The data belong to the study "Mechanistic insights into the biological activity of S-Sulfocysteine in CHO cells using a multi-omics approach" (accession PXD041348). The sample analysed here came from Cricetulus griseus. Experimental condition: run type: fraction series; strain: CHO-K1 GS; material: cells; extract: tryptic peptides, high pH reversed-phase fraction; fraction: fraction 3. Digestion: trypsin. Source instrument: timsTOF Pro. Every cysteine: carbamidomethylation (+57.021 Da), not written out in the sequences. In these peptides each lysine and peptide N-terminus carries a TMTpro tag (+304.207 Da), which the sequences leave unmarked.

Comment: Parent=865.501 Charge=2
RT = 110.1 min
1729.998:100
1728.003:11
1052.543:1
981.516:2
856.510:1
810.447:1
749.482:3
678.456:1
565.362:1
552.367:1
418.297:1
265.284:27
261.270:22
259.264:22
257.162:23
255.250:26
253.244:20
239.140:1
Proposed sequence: LFLAGNEETK (confidence 90%)
Monoisotopic mass: 1728.9907 Da; Residues the ladder does not order: G5-N6, T9-K10
Annotation:
418.297  b1
552.367  y2
565.362  b2
678.456  b3
749.482  b4
810.447  y4
856.510  precursor-18^2
981.516  y6
1052.543  y7
1729.998  precursor